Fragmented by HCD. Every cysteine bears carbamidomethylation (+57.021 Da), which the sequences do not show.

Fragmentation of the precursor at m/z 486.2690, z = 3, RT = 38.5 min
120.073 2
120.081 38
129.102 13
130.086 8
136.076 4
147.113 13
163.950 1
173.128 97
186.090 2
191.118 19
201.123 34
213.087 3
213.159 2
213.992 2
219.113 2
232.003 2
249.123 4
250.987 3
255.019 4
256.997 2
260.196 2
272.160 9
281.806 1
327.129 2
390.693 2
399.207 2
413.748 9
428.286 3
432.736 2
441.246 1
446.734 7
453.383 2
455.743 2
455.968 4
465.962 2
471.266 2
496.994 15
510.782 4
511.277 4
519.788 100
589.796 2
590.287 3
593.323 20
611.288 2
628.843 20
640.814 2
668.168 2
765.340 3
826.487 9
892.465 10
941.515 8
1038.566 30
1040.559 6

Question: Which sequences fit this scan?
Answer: SLAFPDNQRPALK (near certain)

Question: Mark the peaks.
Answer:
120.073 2 n/a
120.081 38 F immonium
129.102 13 y1-18
130.086 8 y1-17
136.076 4 n/a
147.113 13 y1
163.950 1 n/a
173.128 97 a2
186.090 2 n/a
191.118 19 int(AF-28)
201.123 34 b2
213.087 3 int(PD)
213.159 2 n/a
213.992 2 n/a
219.113 2 int(AF)
232.003 2 n/a
249.123 4 n/a
250.987 3 n/a
255.019 4 n/a
256.997 2 n/a
260.196 2 y2
272.160 9 b3
281.806 1 n/a
327.129 2 int(PDN)
390.693 2 n/a
399.207 2 int(NQR)
413.748 9 y7(2+)
428.286 3 y4
432.736 2 n/a
441.246 1 n/a
446.734 7 n/a
453.383 2 n/a
455.743 2 n/a
455.968 4 n/a
465.962 2 n/a
471.266 2 y8(2+)
496.994 15 n/a
510.782 4 y9-18(2+)
511.277 4 y9-17(2+)
519.788 100 y9(2+)
589.796 2 n/a
590.287 3 n/a
593.323 20 y10(2+)
611.288 2 int(PDNQR)
628.843 20 y11(2+)
640.814 2 n/a
668.168 2 n/a
765.340 3 n/a
826.487 9 y7
892.465 10 n/a
941.515 8 y8
1038.566 30 y9
1040.559 6 n/a

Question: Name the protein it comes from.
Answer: ETS translocation variant 4 (ETV4, P43268), residues 429 to 441.

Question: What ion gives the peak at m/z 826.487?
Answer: m/z 826.487 is due to y7, that is, the last 7 residues (NQRPALK), charge 1+.